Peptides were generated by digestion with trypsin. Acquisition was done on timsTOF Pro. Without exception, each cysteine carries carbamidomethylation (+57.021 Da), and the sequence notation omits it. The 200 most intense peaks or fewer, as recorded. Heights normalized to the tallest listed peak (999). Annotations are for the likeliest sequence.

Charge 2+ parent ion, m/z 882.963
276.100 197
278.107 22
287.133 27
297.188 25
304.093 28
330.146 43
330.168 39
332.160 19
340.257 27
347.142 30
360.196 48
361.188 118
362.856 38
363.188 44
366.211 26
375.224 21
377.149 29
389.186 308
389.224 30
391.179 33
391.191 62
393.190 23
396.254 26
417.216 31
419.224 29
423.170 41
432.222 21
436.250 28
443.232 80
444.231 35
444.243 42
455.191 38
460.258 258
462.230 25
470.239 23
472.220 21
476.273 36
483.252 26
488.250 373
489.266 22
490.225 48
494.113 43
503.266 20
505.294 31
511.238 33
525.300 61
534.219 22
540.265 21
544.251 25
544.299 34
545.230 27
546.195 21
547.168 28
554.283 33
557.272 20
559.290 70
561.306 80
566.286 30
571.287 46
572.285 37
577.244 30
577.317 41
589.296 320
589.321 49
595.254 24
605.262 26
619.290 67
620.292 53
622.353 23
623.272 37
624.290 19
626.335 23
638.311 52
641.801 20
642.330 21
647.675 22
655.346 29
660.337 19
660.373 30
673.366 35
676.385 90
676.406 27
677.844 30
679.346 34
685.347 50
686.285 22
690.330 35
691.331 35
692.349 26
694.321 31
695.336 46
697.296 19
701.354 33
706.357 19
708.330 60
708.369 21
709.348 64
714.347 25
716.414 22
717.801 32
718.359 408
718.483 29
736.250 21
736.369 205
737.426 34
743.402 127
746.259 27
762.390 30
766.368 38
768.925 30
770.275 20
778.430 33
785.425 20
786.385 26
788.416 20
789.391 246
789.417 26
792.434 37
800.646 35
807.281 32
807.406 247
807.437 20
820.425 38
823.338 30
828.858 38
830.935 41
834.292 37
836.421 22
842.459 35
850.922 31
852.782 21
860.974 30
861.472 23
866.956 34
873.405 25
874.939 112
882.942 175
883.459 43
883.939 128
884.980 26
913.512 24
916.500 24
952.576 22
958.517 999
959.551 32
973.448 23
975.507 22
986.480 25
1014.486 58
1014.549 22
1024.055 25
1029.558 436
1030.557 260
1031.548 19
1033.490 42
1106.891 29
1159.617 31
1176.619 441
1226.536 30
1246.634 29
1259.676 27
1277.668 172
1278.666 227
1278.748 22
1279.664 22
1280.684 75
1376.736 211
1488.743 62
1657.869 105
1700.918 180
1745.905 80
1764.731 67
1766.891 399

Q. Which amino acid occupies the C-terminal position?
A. K (lysine).

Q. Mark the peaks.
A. 276.100 -> b3 | 360.196 -> int(M(+15.99)IV) | 361.188 -> a4 | 375.224 -> y3 | 389.186 -> b4 | 417.216 -> int(GM(+15.99)IV) | 460.258 -> a5 | 470.239 -> b5-H2O | 476.273 -> y4 | 483.252 -> int(PANVT) | 488.250 -> b5 | 525.300 -> b6-CH4SO | 561.306 -> a6 | 571.287 -> b6-H2O | 577.317 -> y5 | 589.296 -> b6 | 676.385 -> y6 | 708.369 -> a7 | 718.359 -> b7-H2O | 736.369 -> b7 | 743.402 -> b8-CH4SO | 789.391 -> b8-H2O | 807.406 -> b8 | 958.517 -> y9 | 975.507 -> b10 | 1029.558 -> y10 | 1030.557 -> y10+i | 1176.619 -> y11 | 1259.676 -> y12-H2O | 1277.668 -> y12 | 1278.666 -> y12+i | 1279.664 -> y12+2i | 1376.736 -> y13

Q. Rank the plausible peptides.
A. AGM(+15.99)IVTFAPANVTTEVK
P(correct): 0.99
Could also be: none

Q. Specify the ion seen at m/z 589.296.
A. At m/z 589.296: b6, corresponding to the first 6 residues (AGMIVT), charge 1+.

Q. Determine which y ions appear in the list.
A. y3, y4, y5, y6, y9, y10, y11, y12 and y13.

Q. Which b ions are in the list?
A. b3, b4, b5, b6, b7, b8 and b10.

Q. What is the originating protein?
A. Elongation factor 1-alpha (EF-1a, A0A0M4FSX6, Acipenser ruthenus), residues 227 to 243 (shared; other genes: 18).